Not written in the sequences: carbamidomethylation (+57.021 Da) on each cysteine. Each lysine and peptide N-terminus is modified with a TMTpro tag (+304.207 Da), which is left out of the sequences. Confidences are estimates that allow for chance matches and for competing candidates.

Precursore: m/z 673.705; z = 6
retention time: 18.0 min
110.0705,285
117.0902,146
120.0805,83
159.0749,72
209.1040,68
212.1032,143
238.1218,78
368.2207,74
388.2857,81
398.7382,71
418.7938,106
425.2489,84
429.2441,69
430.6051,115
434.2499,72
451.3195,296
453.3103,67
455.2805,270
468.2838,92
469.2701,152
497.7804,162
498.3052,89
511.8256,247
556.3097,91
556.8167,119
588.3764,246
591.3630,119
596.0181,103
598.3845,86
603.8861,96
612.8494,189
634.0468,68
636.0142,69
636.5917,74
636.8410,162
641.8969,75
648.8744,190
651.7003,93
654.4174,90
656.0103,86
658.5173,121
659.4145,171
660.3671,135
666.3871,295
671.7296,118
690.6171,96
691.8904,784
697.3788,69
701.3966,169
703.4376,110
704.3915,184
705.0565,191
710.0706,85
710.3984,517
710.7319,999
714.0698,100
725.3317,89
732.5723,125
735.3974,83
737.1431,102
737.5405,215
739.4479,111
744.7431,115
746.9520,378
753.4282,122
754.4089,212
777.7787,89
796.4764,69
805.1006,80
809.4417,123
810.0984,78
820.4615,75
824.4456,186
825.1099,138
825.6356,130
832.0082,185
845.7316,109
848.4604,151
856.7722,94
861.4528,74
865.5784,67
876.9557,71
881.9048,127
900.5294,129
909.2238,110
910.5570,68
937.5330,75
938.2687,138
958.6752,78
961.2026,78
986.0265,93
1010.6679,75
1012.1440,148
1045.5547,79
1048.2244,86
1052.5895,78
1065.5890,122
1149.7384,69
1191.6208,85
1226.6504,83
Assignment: KVADALTNAVAHVDDMPNALSALSDLHAHK (very high)
Modifications: only the fixed ones
Elemental formula: C158[13C]21H293N43[15N]6O53S
Theoretical neutral mass: 4036.1986 Da
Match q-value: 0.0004
Protein's organism: Homo sapiens
Observed mass: 4036.186 Da
Assigned peaks: 710.73 (b15+++ iso1) | 691.89 (y10++) | 710.40 (b15+++) | 746.95 (b9++) | 451.32 (y1+) | 110.07 (immonium H) | 455.28 (y5++) | 511.83 (b4++) | 588.38 (y2+) | 612.85 (y8++) | 824.45 (b18+++) | 832.01 (b11++) | 659.41 (y3+) | 900.53 (b12++) | 556.82 (y7++ iso1) | 418.79 (b2++) | 603.89 (b6++) | 556.31 (y7++) | 654.42 (b7++) | 398.74 (y4++) | 796.48 (y4+)

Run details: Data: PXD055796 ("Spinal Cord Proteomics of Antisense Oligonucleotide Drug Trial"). Sample source (organism): Homo sapiens. Sample details: run type: fraction series; material: spinal cord tissue; extract: high-pH reversed-phase peptide fraction; fraction: 23. Cleaved with trypsin. Recorded with HCD fragmentation (instrument: Orbitrap Astral).